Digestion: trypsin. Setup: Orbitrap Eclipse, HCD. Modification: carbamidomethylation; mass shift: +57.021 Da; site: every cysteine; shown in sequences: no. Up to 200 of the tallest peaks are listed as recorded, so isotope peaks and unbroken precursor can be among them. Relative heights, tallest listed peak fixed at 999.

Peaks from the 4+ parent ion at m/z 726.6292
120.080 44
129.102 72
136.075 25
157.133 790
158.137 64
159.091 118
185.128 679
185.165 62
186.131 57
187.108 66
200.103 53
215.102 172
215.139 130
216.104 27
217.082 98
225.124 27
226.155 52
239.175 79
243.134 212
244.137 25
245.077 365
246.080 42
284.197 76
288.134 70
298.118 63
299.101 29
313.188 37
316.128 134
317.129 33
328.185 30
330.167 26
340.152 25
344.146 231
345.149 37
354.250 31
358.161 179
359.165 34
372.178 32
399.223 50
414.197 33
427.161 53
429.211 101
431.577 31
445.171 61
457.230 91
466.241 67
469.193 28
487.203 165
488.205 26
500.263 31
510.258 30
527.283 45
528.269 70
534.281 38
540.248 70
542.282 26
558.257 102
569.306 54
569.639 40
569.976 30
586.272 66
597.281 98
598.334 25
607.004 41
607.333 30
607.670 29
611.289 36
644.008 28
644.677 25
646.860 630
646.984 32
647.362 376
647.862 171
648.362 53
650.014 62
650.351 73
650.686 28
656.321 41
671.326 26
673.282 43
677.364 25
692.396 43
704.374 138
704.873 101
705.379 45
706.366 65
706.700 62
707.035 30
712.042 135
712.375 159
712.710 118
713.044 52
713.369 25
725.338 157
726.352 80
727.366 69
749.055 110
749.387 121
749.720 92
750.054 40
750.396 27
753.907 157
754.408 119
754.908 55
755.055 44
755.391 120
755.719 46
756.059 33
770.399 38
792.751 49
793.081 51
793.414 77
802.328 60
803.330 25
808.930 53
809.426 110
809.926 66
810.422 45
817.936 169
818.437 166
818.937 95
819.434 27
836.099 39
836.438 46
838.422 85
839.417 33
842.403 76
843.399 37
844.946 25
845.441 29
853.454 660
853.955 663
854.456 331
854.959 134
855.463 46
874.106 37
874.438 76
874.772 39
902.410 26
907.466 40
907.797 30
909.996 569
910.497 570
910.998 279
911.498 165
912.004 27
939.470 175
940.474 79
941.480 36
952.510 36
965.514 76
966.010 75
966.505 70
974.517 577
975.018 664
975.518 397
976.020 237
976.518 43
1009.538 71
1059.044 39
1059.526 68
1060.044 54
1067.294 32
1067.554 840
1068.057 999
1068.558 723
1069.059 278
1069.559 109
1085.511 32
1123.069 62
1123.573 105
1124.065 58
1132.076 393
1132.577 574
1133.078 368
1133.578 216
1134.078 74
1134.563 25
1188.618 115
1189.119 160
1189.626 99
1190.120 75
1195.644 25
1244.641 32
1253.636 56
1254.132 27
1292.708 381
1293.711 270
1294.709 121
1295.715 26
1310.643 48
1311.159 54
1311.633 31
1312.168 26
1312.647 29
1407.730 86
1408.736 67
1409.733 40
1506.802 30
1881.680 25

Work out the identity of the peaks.
y4 at 466.241; y5 at 597.281; y7 at 838.422; y8 at 939.470; y9++ at 534.281; y10++ at 598.334; y11 at 1292.708; y11++ at 646.860; y11+++ at 431.577; y12 at 1407.730; y12++ at 704.374; y13 at 1506.802; y13++ at 753.907; y14++ at 817.936; y15++ at 853.454; y15+++ at 569.306; y16++ at 909.996; y16+++ at 607.004; y17++ at 974.517; y17+++ at 650.014; y18+++ at 712.042; y19++ at 1132.076; y19+++ at 755.055; y20++ at 1188.618; y20+++ at 792.751; y22++ at 1310.643; y22+++ at 874.106; b2 at 185.128; b3 at 284.197; b4 at 399.223; b5 at 528.269; b9 at 1085.511; y14-H2O++ at 808.930; y14-NH3++ at 809.426; y15-NH3++ at 844.946; y17-H2O++ at 965.514; y18-NH3++ at 1059.044; y19-H2O++ at 1123.069; y19-NH3++ at 1123.573; b5-H2O at 510.258; a2 at 157.133; int VD-CO at 187.108; int AQ at 200.103; int VD at 215.102; int TI at 215.139; int DE-CO at 217.082; int EL-H2O at 225.124; int PK at 226.155; int EL at 243.134; int DE at 245.077; int EW-CO at 288.134; int EW-H2O at 298.118; int IAQ at 313.188; int EW at 316.128; int QMG at 317.129; int LVD at 328.185; int DEL-H2O at 340.152; int VDE at 344.146; int PKK at 354.250; int DEL at 358.161; int ELE at 372.178; int AQVD at 414.197; int EWE-H2O at 427.161; int LEW at 429.211; int EWE at 445.171; int LVDE at 457.230; int DELE at 487.203; int ELEW at 558.257; imm(F) at 120.080; imm(W) at 159.091; a2 isotope at 158.137; b2 isotope at 186.131; int VD isotope at 216.104; int EL isotope at 244.137; int DE isotope at 246.080; int VDE isotope at 345.149; int DEL isotope at 359.165; int DELE isotope at 488.205; y15+++ isotope at 569.639; y15+++ 2nd isotope at 569.976; y11++ isotope at 647.362; y11++ 2nd isotope at 647.862; y11++ 3rd isotope at 648.362; y17+++ isotope at 650.351; y17+++ 2nd isotope at 650.686; y12++ isotope at 704.873; y12++ 2nd isotope at 705.379; y18+++ isotope at 712.375; y18+++ 2nd isotope at 712.710; y18+++ 3rd isotope at 713.044; y13++ isotope at 754.408; y13++ 2nd isotope at 754.908; y20+++ isotope at 793.081; y20+++ 2nd isotope at 793.414; y14-NH3++ isotope at 809.926; y14-NH3++ 2nd isotope at 810.422; y14++ isotope at 818.437; y14++ 2nd isotope at 818.937; y14++ 3rd isotope at 819.434; y15-NH3++ isotope at 845.441; y15++ isotope at 853.955; y15++ 2nd isotope at 854.456; y15++ 3rd isotope at 854.959; y22+++ isotope at 874.438; y22+++ 2nd isotope at 874.772; y16++ isotope at 910.497; y16++ 2nd isotope at 910.998; y16++ 3rd isotope at 911.498; y8 isotope at 940.474; y8 2nd isotope at 941.480; y17-H2O++ isotope at 966.010; y17-H2O++ 2nd isotope at 966.505; y17++ isotope at 975.018; y17++ 2nd isotope at 975.518; y17++ 3rd isotope at 976.020; y19-NH3++ isotope at 1124.065; y19++ isotope at 1132.577; y19++ 2nd isotope at 1133.078; y19++ 3rd isotope at 1133.578; y20++ isotope at 1189.119; y20++ 2nd isotope at 1189.626; y20++ 3rd isotope at 1190.120; y11 isotope at 1293.711; y11 2nd isotope at 1294.709; y11 3rd isotope at 1295.715; y12 isotope at 1408.736; y12 2nd isotope at 1409.733

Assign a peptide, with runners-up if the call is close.
ALVDELEWEIAQVDPKKTIQMGSFR
Confidence in the match: high